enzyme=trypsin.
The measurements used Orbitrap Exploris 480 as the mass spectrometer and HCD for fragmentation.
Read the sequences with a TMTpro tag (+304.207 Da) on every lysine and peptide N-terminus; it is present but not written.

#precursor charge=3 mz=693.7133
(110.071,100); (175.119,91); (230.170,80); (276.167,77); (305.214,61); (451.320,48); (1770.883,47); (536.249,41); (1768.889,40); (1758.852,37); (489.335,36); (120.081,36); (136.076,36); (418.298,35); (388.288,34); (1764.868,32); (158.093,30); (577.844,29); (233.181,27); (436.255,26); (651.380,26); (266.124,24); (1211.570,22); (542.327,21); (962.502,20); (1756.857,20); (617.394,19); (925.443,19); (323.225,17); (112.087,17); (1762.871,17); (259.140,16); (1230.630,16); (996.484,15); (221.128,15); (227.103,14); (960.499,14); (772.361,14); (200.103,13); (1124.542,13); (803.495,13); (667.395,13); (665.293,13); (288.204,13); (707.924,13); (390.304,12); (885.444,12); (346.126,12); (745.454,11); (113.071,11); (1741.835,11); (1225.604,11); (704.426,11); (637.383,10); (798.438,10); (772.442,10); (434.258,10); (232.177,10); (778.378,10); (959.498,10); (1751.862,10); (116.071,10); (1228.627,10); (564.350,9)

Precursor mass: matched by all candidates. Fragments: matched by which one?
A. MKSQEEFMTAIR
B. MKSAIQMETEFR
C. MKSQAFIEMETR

C; MKSQAFIEMETR.

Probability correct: 0.99
Ions assigned:
m/z 112.087: imm. R-NH3
m/z 120.081: imm. F
m/z 158.093: y1-NH3
m/z 175.119: y1
m/z 259.140: y2-NH3
m/z 276.167: y2
m/z 305.214: whole tag
m/z 436.255: b1
m/z 536.249: y4
m/z 542.327: b4++
m/z 577.844: b5++
m/z 651.380: b6++
m/z 665.293: y5
m/z 707.924: b7++
m/z 772.442: b8++
m/z 778.378: y6
m/z 925.443: y7
m/z 996.484: y8
m/z 1124.542: y9
m/z 1211.570: y10